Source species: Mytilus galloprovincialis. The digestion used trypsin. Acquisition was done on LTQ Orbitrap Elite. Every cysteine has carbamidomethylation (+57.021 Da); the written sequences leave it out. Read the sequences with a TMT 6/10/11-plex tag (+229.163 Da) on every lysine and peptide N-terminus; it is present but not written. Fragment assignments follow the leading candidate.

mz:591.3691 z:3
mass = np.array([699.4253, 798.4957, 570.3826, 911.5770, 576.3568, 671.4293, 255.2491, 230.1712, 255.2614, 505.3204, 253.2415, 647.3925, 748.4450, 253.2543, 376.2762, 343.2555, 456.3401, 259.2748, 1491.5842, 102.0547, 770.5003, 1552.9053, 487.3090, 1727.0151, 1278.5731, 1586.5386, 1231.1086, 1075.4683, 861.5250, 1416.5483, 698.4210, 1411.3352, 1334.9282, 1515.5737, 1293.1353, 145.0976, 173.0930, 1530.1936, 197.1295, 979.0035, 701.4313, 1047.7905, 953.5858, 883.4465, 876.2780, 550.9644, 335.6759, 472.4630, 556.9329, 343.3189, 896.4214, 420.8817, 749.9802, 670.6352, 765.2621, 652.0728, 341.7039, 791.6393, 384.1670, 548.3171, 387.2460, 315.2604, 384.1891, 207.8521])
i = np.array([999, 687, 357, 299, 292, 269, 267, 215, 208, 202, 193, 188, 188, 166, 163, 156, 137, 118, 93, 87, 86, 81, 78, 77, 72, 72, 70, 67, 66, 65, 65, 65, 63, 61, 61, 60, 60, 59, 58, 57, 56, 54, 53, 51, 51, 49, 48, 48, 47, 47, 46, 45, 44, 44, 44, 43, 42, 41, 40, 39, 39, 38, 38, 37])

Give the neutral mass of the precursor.
1771.085 Da, where the mass equals 3 times (m/z − 1.00728).

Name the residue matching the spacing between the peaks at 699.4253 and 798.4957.
A difference of 99.0704 is observed; it matches valine (V), residue mass 99.0684.

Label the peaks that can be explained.
376.2762 = y1, 505.3204 = y2, 576.3568 = y3, 647.3925 = y4, 748.4450 = y5, 861.5250 = y6, 343.2555 = b1, 456.3401 = b2, 570.3826 = b3, 699.4253 = b4, 798.4957 = b5, 911.5770 = b6, 487.3090 = y2-H2O, 315.2604 = a1, 671.4293 = a4, 770.5003 = a5, 145.0976 = internal-TA-CO, 173.0930 = internal-TA, 102.0547 = E immonium, 230.1712 = tag ion

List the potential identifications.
{"LLNEVLLTAAEK": 0.99}